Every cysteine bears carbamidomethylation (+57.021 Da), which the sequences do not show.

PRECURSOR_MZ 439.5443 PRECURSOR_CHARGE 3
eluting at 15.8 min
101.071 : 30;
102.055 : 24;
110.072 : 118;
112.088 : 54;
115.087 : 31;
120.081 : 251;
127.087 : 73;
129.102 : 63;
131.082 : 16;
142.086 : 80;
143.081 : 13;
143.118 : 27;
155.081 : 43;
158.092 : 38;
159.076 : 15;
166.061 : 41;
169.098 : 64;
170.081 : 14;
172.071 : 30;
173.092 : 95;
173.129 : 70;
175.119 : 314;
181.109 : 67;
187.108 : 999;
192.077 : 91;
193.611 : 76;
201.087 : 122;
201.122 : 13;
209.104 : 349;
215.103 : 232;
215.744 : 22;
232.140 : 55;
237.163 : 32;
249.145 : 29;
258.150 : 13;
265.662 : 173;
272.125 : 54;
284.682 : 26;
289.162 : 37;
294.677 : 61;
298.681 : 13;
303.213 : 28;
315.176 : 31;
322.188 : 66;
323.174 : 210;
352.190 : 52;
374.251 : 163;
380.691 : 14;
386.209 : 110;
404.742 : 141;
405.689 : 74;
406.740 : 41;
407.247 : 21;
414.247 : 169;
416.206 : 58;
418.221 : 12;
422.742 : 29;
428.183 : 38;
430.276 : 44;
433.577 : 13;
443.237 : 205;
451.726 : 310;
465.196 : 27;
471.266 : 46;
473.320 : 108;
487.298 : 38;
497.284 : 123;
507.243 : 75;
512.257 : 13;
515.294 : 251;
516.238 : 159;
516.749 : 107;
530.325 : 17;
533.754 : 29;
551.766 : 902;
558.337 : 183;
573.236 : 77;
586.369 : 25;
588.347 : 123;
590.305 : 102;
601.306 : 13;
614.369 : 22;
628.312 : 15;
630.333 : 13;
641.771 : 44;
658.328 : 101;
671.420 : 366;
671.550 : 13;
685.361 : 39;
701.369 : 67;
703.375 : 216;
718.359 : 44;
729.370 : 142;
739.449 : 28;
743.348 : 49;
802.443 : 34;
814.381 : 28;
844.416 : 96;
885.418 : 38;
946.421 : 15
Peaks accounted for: imm Q at 101.071; imm E at 102.055; imm R-NH3 at 112.088; y1-NH3 at 158.092; y1 at 175.119; a2 at 187.108; b2 at 215.103; y4²⁺ at 265.662; internal AEA at 272.125; y5²⁺ at 323.174; y6²⁺ at 380.691; y7²⁺ at 416.206; y8²⁺ at 451.726; y9-H2O²⁺ at 507.243; y9²⁺ at 516.238; y4 at 530.325; y10²⁺ at 551.766; y11²⁺ at 601.306; y5-NH3 at 628.312; y6-NH3 at 743.348; y7-NH3 at 814.381; y8-NH3 at 885.418
Leading candidate: DVAEAADDAQRR, 0.99
PTMs: none; Molecular formula: C51H85N19O22; Mass error: -0.4 ppm; Cleavages seen: 9 of 11; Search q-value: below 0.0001; From protein: Aminoglycoside phospho-transferase (FRAAL5493, Q0REI4); Residues: 129-140; Organism: Frankia alni; Stretches of unproven order: A9-R11
Likely co-fragmented peptide: GRGGTTAGAFGPGGR, 3+, precursor 440.23. Ions: y2 at 232.140; y3 at 289.162; y5 at 443.237; y6 at 590.305; b8 at 658.328; y8 at 718.359; b9 at 729.370

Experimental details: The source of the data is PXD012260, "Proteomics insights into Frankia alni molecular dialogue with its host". Sampled organism(s): Frankia alni ACN14a. Sample details: strain: ACN14a. Protein digestion was performed with trypsin. MS/MS acquired on Q Exactive.